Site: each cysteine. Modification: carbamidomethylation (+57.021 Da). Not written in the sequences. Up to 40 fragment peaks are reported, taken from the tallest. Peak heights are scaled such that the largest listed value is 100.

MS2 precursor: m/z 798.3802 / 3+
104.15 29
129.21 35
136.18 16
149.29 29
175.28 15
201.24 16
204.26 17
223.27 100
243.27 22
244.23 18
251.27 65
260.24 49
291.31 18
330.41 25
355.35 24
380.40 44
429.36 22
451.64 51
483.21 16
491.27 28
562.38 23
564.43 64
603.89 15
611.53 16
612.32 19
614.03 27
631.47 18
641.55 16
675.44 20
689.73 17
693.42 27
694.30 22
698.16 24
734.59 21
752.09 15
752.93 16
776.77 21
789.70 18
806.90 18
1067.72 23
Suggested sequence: MQQENMKPQEQLTLEPYER as its M+1 isotope
Reliability: moderate
Precursor neutral mass: 2392.119 Da (M+1 peak)
Peak labels: Imm-M at 104.15 | Imm-Y at 136.18 | y1+ at 175.28 | b2-NH3+ at 243.27 | b2+ at 260.24 | y4+ at 564.43 | b10-H2O++ at 614.03 | b5+ at 631.47 | y5-H2O+ at 675.44 | y5+ at 693.42 | y12++ at 752.09

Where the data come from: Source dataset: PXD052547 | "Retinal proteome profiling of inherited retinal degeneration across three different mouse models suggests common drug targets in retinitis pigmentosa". Biological source: Mus musculus. Recorded for this sample: material: retina; genotype: RhoP23H/WT heterozygous; health: retinitis pigmentosa model (autosomal dominant). Enzyme: trypsin. Data were collected with HCD fragmentation on Orbitrap Fusion Lumos. Expect fragment mass errors of up to 0.5 m/z.